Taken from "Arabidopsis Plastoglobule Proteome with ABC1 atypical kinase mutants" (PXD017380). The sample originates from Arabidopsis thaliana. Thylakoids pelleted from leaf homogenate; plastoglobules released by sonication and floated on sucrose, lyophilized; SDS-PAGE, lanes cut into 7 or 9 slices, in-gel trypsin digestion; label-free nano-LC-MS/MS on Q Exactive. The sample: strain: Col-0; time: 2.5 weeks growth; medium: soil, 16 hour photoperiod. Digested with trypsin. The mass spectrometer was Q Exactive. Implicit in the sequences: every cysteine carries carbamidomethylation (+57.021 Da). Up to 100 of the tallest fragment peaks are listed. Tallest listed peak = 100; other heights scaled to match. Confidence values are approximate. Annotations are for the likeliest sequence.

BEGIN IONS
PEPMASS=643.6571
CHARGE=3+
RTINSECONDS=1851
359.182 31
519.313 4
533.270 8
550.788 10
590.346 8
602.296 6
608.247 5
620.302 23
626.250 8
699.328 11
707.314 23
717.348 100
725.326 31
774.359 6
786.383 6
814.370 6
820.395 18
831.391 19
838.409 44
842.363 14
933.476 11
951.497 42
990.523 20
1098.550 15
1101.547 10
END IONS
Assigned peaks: y4 = 533.270, y5 = 620.302, y6 = 717.348, y6^2 = 359.182, y7 = 831.391, b6 = 626.250, b7 = 725.326, b8 = 838.409, b9 = 951.497, b10 = 1098.550, y5-H2O = 602.296, y7-NH3 = 814.370, b6-H2O = 608.247, b7-H2O = 707.314, b8-H2O = 820.395, b9-H2O = 933.476
Peptide: EGNSHTVILFNPSEQTR (near certain)
Modifications: none
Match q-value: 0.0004
Observed mass: 1927.949 Da
Residues the ladder does not order: E1-T6, E14-R17